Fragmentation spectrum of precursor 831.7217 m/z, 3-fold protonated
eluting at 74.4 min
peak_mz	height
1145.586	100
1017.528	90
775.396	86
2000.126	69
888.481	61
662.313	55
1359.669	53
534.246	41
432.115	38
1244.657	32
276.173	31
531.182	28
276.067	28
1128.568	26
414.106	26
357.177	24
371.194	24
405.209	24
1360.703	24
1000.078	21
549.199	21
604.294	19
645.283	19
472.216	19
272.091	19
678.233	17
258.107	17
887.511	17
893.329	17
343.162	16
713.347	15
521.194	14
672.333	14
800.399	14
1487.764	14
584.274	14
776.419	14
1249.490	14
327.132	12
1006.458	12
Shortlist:
  DC[+57.0215]SSVESQLQDVQELLQEETR | secure, 99%
Mods: carbamidomethylation on C2
Chemical formula: C100H165N29O43S
Calculated monoisotopic mass: 2492.1337 Da
Intensity explained: 69%
Bond coverage: 13 of 20
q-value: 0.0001
Observed mass: 2492.143 Da
Order not shown by the fragments: D1-C2, S3-V5, S7-Q8, L9-Q10, E19-R21
Fragment matches: 1145.59 (y9) | 1017.53 (y8) | 775.40 (y6) | 888.48 (y7) | 662.31 (y5) | 1359.67 (y11) | 534.25 (y4) | 432.12 (b4-H2O) | 1244.66 (y10) | 531.18 (b5-H2O) | 276.07 (b2) | 1128.57 (y9-NH3) | 357.18 (internal LQD) | 371.19 (internal QEL) | 405.21 (y3) | 549.20 (b5) | 645.28 (y5-NH3) | 678.23 (b6) | 258.11 (internal QE) | 893.33 (b8) | 343.16 (internal QDV) | 1249.49 (b11)

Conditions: The origin of the sample is Oncorhynchus mykiss. Recorded for this sample: material: posterior intestinal mucosa; treatment: mock exposure (sterile tryptic soya broth); time: 3 days post exposure; extract: FASP tryptic digest. The proteins had been digested by trypsin. For these measurements the instrument was TripleTOF 5600.